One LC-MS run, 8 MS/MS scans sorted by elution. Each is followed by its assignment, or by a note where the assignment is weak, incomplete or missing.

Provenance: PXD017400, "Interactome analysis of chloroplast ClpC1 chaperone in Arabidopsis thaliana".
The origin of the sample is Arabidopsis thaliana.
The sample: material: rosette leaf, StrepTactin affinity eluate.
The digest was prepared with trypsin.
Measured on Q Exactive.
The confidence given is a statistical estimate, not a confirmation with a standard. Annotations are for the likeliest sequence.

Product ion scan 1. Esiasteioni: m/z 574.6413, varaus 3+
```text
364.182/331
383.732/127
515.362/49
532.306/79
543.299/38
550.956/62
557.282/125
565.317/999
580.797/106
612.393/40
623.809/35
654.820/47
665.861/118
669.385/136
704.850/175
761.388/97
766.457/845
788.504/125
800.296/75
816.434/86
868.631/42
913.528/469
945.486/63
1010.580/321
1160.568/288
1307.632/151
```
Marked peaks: 532.306 = y5+ | 816.434 = y7+ | 945.486 = y8+ | 1160.568 = y10+ | 580.797 = y10++ | 1307.632 = y11+ | 704.850 = y12++ | 761.388 = y13++ | 623.809 = b11++
Peptide call: AKLTFSQEFHGNITK at M+1
Match probability: 99%

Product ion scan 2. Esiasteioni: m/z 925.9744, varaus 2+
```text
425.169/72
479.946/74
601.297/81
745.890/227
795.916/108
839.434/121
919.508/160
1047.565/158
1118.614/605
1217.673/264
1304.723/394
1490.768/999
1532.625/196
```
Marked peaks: 919.508 = y8+ | 1047.565 = y9+ | 1118.614 = y10+ | 1217.673 = y11+ | 1490.768 = y14+ | 745.890 = y14++
Peptide call: SSSVGESVAQTSEKDVLK
Match probability: 90%

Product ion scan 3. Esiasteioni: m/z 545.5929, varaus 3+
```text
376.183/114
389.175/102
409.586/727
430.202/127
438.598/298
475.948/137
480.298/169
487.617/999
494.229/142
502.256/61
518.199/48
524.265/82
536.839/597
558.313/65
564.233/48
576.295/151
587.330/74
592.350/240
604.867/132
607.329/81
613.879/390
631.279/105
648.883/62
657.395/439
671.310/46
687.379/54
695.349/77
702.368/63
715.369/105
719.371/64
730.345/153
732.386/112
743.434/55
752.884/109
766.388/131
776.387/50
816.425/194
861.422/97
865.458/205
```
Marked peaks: 376.183 = y4+ | 576.295 = y6+ | 776.387 = y8+ | 518.199 = b5+ | 631.279 = b6+ | 730.345 = b7+ | 430.202 = b8++ | 494.229 = y10-NH3++
Peptide call: LGHADLVEEASLGDGK with an aluminium ion in place of three protons (+23.958 Da) (unlocalised)
Match probability: 40%

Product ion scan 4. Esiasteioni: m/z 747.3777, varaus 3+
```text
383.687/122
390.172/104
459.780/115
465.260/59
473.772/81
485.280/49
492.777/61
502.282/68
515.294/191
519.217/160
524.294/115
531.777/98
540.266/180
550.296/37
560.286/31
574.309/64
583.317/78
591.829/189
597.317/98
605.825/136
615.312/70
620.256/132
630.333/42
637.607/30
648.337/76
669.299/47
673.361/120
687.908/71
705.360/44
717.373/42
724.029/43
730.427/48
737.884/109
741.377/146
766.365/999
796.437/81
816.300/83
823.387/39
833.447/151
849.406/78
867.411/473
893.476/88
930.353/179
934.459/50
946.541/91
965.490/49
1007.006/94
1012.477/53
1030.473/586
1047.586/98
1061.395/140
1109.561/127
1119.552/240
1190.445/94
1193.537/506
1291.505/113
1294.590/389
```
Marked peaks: 540.266 = y4+ | 669.299 = y5+ | 766.365 = y6+ | 383.687 = y6++ | 867.411 = y7+ | 1030.473 = y8+ | 1193.537 = y9+ | 1294.590 = y10+ | 1007.006 = y15++ | 485.280 = b5+ | 648.337 = b6+ | 833.447 = b7+ | 946.541 = b8+ | 473.772 = b8++ | 1047.586 = b9+ | 524.294 = b9++ | 605.825 = b10++ | 737.884 = b12++ | 849.406 = y7-H2O+ | 1012.477 = y8-H2O+ | 630.333 = b6-H2O+ | 465.260 = b8-NH3++ | 515.294 = b9-H2O++ | 597.317 = b10-NH3++ | 741.377 = p-H2O+++ | 620.256 = int PEYET
Peptide call: AGVKEYK(cam)LTYYTPEYETK
Match probability: 60%
Close rivals: AGVK(cam)EYKLTYYTPEYETK [10%]
The doubt is over which residue is modified.

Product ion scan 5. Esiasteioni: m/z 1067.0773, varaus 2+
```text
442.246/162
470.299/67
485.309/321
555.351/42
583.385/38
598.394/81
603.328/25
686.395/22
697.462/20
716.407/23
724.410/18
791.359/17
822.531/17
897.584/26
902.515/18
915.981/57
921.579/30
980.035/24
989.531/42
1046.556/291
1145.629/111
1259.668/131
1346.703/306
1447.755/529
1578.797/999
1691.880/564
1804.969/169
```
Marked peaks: 603.328 = y5+ | 716.407 = y6+ | 902.515 = y8+ | 989.531 = y9+ | 1046.556 = y10+ | 1145.629 = y11+ | 1259.668 = y12+ | 1346.703 = y13+ | 1447.755 = y14+ | 1578.797 = y15+ | 1691.880 = y16+ | 1804.969 = y17+ | 555.351 = b5+ | 686.395 = b6+
Peptide call: NTLLIMTSNVGSSVIEK(cam)GGR
Match probability: 50%
Close rivals: NTLLIMTSNVGSSVIE(cam)KGGR [20%]
The doubt is over which residue is modified.

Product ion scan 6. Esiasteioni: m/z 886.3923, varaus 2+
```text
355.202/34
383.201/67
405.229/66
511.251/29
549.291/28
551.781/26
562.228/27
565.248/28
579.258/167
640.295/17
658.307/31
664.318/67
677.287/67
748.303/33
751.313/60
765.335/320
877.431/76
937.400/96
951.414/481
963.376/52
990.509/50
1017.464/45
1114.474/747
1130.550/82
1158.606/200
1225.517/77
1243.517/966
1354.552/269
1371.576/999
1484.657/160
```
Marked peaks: 579.258 = y4+ | 765.335 = y5+ | 951.414 = y6+ | 1114.474 = y7+ | 1243.517 = y8+ | 1371.576 = y9+ | 1484.657 = y10+ | 658.307 = b6+ | 562.228 = y4-NH3+ | 748.303 = y5-NH3+ | 1225.517 = y8-H2O+ | 1354.552 = y9-NH3+ | 677.287 = y9-H2O++ | 511.251 = b5-H2O+ | 640.295 = b6-H2O+
Peptide call: GETLQEYWWC(cam)TE(me)R
Match probability: 70%
Close rivals: GETLQEYWWC(cam)TER(me) [15%]
The doubt is over which residue is modified.

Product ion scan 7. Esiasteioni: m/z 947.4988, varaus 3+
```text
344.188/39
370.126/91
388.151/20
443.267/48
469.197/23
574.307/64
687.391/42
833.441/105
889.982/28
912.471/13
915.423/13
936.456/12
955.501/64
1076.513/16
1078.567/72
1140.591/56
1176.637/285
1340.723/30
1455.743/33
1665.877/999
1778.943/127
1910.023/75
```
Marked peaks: 1140.591 = y10+ | 1340.723 = y12+ | 1455.743 = y13+ | 1665.877 = y15+ | 833.441 = y15++ | 1778.943 = y16+ | 889.982 = y16++ | 1910.023 = y17+ | 955.501 = y17++ | 1078.567 = y19++ | 1176.637 = y21++ | 388.151 = b4+ | 469.197 = b5-H2O+ | 443.267 = int VPVF | 574.307 = int PVFVM | 687.391 = int PVFVML
Peptide call: NDASVPVFVMLPLDTVTMSGHLNKPR at M+2
Match probability: 90%

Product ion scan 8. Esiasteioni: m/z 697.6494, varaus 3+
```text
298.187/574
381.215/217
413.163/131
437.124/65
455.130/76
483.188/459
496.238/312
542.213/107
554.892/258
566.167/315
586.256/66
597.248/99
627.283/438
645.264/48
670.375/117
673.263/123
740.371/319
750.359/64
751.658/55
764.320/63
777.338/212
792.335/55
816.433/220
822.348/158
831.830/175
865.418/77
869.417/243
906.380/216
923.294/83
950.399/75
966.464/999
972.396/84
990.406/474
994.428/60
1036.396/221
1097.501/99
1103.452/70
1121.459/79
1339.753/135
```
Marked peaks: 381.215 = y3+ | 496.238 = y4+ | 627.283 = y5+ | 740.371 = y6+ | 869.417 = y7+ | 966.464 = y8+ | 1097.501 = y9+ | 831.830 = y14++ | 750.359 = b7+ | 994.428 = b9+ | 437.124 = int PAE(al)D | 566.167 = int PAE(al)DE | 586.256 = int PEIMD
Peptide call: TTILPAEDEMPEIMDSFK with an aluminium ion in place of three protons (+23.958 Da) (unlocalised)
Match probability: 90%